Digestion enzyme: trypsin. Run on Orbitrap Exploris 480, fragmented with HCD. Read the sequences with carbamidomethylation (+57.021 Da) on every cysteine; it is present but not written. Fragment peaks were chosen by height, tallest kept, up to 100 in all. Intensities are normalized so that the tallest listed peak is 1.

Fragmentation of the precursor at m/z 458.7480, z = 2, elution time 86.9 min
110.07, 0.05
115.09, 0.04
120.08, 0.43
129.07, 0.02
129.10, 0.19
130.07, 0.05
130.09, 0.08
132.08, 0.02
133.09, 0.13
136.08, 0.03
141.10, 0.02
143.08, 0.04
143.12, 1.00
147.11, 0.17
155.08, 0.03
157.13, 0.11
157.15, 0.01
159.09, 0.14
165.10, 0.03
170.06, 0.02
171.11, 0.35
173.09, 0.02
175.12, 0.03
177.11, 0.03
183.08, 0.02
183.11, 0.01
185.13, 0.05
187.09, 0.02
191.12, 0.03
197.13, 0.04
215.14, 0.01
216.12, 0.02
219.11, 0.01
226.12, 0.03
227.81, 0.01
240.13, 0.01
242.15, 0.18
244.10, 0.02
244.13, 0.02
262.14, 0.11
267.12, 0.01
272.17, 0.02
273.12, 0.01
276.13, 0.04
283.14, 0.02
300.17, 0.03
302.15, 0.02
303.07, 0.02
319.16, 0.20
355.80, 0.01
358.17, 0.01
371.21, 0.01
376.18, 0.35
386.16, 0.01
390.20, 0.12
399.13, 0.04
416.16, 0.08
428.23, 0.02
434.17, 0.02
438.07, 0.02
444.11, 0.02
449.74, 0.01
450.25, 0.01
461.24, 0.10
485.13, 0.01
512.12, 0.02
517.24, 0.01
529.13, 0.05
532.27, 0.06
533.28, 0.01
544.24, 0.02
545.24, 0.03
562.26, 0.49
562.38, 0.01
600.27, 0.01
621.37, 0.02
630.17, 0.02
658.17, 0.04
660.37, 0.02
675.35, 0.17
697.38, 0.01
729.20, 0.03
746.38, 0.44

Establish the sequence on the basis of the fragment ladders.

The precursor at m/z 458.7480 with charge 2+ has a neutral mass of 915.481 Da.

Stepping through the y ions from the C-terminus, beginning from water plus a proton (19.018):
y1 147.11: +128.09 = K
y2 262.14: +115.03 = D
y3 319.16: +57.02 = G
y4 376.18: +57.02 = G
y5 562.26: +186.08 = W
y6 675.35: +113.09 = L/I
y7 746.38: +71.03 = A
Interval from the last y ion to the full peptide (MH+): 170.11 = a gap that may be A + V, or G + L/I (this step gives no order)

b ions, from the N-terminus, starting at a proton (1.007):
b2 171.11: +170.10 = a gap that may be A + V, or G + L/I (this step gives no order)
b3 242.15: +71.04 = A

These singly charged ions give only part of the sequence: (170.10 Da)ALWGGDK. L stands for leucine or isoleucine, which have the same mass.

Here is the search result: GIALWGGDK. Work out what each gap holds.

170.10 Da is GI, whose residues add up to 170.106.
The peptide's calculated mass is 915.481 Da.

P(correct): 0.99
Explained peaks:
147.11 → y1
262.14 → y2
319.16 → y3
376.18 → y4
562.26 → y5
675.35 → y6
746.38 → y7
171.11 → b2
242.15 → b3
129.10 → y1-H2O
130.09 → y1-NH3
244.13 → y2-H2O
358.17 → y4-H2O
544.24 → y5-H2O
545.24 → y5-NH3
273.12 → y5-NH3^2
143.12 → a2
449.74 → prec-H2O^2
157.13 → int(IA-CO)
185.13 → int(IA)
272.17 → int(LW-CO)
300.17 → int(LW)
371.21 → int(ALW)
416.16 → int(WGGD)
428.23 → int(ALWG)
159.09 → imm(W)